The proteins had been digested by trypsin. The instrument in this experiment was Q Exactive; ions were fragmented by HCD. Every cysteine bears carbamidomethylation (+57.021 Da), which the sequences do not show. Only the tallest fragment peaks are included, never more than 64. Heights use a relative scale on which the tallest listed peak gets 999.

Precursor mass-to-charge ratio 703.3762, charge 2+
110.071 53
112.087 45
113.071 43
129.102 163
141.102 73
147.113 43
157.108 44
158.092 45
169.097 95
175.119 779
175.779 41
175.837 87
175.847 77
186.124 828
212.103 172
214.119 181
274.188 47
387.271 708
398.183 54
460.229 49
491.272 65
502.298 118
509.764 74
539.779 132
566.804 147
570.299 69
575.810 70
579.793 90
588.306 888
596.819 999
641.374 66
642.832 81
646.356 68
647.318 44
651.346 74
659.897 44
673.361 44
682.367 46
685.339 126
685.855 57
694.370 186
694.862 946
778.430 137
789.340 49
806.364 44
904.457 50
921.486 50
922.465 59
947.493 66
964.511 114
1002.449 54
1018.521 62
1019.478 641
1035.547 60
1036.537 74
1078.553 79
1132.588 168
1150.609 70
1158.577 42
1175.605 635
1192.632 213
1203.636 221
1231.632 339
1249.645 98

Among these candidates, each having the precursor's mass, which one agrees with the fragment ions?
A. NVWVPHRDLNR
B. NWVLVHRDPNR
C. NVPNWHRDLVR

Answer: C (NVPNWHRDLVR). Matched b and y ions stand at 7 for A, 3 for B and 12 for C.

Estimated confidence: very high
Peak assignments: 596.82 y_9^2, 694.86 precursor-NH3^2, 588.31 y_9-NH3^2, 186.12 a_2, 175.12 y_1, 387.27 y_3, 1019.48 b_8, 1175.61 y_9-NH3, 1231.63 b_10, 1203.64 a_10, 1192.63 y_9, 694.37 precursor-H2O^2, 214.12 b_2, 212.10 internal PN, 778.43 y_6-NH3, 539.78 y_8-NH3^2, 502.30 y_4, 964.51 y_7-NH3, 1078.55 y_8-NH3, 646.36 y_10^2, 641.37 y_5-NH3, 491.27 y_7^2, 1002.45 b_8-NH3, 398.18 internal PNW, 110.07 immonium H, 904.46 b_7, 274.19 y_2, 158.09 y_1-NH3, 112.09 immonium R-NH3, 806.36 internal PNWHRD, 157.11 y_1-H2O